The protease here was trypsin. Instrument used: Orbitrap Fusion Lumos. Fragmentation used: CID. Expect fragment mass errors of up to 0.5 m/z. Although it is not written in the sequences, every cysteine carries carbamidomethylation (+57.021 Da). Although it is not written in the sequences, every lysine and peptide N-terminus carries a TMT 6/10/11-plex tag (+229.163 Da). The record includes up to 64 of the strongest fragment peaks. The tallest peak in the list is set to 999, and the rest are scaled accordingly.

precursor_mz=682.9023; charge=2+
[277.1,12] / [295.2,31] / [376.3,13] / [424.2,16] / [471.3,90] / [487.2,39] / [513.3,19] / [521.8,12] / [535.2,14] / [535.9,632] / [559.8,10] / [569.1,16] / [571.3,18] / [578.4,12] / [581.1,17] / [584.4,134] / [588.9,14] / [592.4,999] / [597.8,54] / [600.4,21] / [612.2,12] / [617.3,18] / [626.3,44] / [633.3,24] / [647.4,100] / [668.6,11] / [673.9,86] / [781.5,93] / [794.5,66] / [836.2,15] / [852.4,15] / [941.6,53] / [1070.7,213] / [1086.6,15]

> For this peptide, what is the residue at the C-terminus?
Residue: tyrosine (Y).

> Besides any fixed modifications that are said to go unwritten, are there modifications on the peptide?
No, there is none to report.

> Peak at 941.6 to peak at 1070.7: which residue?
The gap comes to 129.1. The residue that fits is glutamate (E), residue mass 129.0.

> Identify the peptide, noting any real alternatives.
#1 LVAAPLFELY (confidence 99%)

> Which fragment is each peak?
ion	m/z
y2	295.2
y4	571.3
b4	584.4
prec-H2O++	673.9
y6	781.5
b6	794.5
b7	941.6
b8	1070.7

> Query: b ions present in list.
b4, b6, b7 and b8.

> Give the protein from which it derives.
Cleavage and polyadenylation specificity factor subunit 5 (Nudt21, Q4KM65), residues 193 to 202.

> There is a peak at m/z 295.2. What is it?
For m/z 295.2, the assignment is y2: the last 2 residues (LY), charge 1+.

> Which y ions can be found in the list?
y2, y4 and y6.